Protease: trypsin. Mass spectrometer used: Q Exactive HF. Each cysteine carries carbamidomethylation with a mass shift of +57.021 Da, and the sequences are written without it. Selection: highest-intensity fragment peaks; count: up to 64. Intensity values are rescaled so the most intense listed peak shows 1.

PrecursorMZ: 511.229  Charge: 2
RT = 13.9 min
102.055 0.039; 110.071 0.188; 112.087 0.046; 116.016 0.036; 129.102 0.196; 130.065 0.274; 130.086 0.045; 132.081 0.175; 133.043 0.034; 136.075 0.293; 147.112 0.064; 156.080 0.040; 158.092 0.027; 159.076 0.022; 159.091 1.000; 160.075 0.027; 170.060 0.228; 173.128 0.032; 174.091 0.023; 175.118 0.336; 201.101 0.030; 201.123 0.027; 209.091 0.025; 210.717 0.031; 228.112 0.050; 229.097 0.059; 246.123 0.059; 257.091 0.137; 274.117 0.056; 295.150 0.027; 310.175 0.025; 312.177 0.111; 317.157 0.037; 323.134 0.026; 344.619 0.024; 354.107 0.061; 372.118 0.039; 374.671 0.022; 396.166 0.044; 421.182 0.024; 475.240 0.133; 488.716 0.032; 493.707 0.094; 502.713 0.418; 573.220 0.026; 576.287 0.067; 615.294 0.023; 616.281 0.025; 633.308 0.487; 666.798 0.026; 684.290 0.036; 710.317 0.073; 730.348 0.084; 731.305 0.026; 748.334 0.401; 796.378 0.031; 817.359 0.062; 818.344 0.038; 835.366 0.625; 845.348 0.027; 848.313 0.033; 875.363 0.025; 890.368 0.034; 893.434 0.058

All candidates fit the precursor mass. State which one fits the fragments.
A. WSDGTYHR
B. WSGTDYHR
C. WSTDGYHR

Answer: A, WSDGTYHR. Match counts for b and y ions: 10 for A, 7 for B and 7 for C.

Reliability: near certain
Fragment matches: imm H = 110.071, imm R-NH3 = 112.087, imm Y = 136.075, y1-NH3 = 158.092, int(GT) = 159.076, imm W = 159.091, y1 = 175.118, a2 = 246.123, b2 = 274.117, y2-NH3 = 295.150, y2 = 312.177, y5²⁺ = 317.157, y6²⁺ = 374.671, y3 = 475.240, prec-NH3²⁺ = 502.713, y4 = 576.287, y5-H2O = 615.294, y5-NH3 = 616.281, y5 = 633.308, y6-NH3 = 731.305, y6 = 748.334, y7-H2O = 817.359, y7-NH3 = 818.344, y7 = 835.366